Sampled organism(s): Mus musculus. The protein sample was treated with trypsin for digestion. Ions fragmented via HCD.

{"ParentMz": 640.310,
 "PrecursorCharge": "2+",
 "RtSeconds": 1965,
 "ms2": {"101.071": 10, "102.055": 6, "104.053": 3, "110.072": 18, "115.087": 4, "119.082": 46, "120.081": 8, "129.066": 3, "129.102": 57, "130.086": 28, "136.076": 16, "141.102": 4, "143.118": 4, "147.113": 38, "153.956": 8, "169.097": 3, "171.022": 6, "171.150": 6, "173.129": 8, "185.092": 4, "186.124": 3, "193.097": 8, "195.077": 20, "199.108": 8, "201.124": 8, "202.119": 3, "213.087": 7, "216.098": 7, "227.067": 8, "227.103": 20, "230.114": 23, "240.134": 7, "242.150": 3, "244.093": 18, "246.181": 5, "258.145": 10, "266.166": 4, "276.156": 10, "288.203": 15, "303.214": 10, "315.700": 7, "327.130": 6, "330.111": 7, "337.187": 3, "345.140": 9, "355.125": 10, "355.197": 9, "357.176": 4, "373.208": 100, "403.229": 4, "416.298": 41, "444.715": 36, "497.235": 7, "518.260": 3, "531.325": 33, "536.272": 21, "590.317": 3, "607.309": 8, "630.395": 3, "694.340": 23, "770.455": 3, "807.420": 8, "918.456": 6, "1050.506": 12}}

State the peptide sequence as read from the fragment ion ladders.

The precursor at m/z 640.310, charge 2+, has a neutral mass of 1278.605 Da.

y ladder, read from the C-terminal end, beginning with water plus a proton (19.018):
y1 147.113: +128.095 = K
y2 276.156: +129.043 = E
y3 373.208: +97.052 = P
y4 536.272: +163.064 = Y
y5 607.309: +71.037 = A
y6 694.340: +87.031 = S
y7 807.420: +113.080 = L/I
y9 1050.506: +243.086 = a gap that fits D + Q, or E + N, or G + W (order open)
MH+ exceeds the last y ion by 229.11, corresponding to a gap that fits Q + T (order open)

b series, read from the N-terminus, starting from a proton (1.007):
b2 230.114: +229.107 = a gap that fits Q + T (order open)
b3 345.140: +115.026 = D

The complement of y 807.420 lies 128.06 from b 345.140: Q

Combined: <229.107>DQLSAYPEK. These steps give only the mass of each gap. Any L could be I.

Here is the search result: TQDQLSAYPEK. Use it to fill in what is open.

TQ weighs 229.106, for the gap of 229.107.
The whole peptide comes to 1278.609 Da, against 1278.605 measured.

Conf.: almost certain
Peak assignments:
* 147.11 = y1
* 276.16 = y2
* 373.21 = y3
* 536.27 = y4
* 607.31 = y5
* 694.34 = y6
* 807.42 = y7
* 1050.51 = y9
* 230.11 = b2
* 345.14 = b3
* 129.10 = y1-18
* 130.09 = y1-17
* 258.15 = y2-18
* 355.20 = y3-18
* 518.26 = y4-18
* 918.46 = y8-17
* 213.09 = b2-17
* 327.13 = b3-18
* 202.12 = a2
* 173.13 = LS-28 internal
* 199.11 = PE-28 internal
* 201.12 = LS internal
* 216.10 = QD-28 internal
* 227.10 = PE internal
* 242.15 = QL internal
* 244.09 = QD internal
* 357.18 = DQL internal
* 101.07 = imm Q
* 102.06 = imm E
* 136.08 = imm Y